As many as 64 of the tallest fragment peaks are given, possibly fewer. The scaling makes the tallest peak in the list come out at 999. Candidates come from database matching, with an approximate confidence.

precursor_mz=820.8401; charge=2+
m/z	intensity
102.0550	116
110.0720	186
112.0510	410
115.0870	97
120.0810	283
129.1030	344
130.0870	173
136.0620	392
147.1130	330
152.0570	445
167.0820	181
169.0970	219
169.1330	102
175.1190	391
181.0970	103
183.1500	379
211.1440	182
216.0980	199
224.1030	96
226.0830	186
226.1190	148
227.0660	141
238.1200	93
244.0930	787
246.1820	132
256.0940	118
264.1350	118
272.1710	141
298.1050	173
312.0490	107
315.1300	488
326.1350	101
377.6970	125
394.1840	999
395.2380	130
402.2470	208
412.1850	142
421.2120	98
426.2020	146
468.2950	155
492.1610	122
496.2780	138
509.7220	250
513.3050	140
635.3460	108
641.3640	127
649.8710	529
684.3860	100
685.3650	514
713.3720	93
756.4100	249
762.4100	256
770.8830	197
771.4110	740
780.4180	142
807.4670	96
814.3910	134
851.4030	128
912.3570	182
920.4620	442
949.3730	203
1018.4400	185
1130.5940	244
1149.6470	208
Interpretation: NEAPLPS[Phospho]S[Phospho]PGEGLGR [99%]
Modified residues: phosphorylation on S7 and phosphorylation on S8; Molecular formula: C62H103N19O29P2; Calculated mass: 1639.6644 Da; Precursor error: +0.7 ppm; Matched intensity: 26%; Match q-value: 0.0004; Protein: Topoisomerase 1-associated factor 1 (tof-1, Q7S2A9); Location: 1181-1195; Neutral mass: 1639.666 Da
What each peak is: [(244.0930, "b2"), (685.3650, "y7"), (315.1300, "b3"), (175.1190, "y1"), (509.7220, "y10-H3PO4++"), (402.2470, "y4"), (216.0980, "a2"), (226.0830, "b2-H2O"), (1018.4400, "y10-H3PO4"), (298.1050, "b3-NH3"), (412.1850, "b4"), (227.0660, "b2-NH3"), (377.6970, "y8-H3PO4++"), (102.0550, "Imm-E")]

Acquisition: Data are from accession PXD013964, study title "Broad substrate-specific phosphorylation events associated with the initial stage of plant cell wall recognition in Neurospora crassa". Sample species: Neurospora crassa. Recorded for this sample: strain: FGSC 2489; genotype: wild type; medium: Vogel's salts, pre-grown on 2% sucrose; treatment: D-xylose; dose: 2 mM; time: 2 minute; extract: IMAC phosphopeptide enrichment. Digestion enzyme: trypsin. Spectrometer: Q Exactive.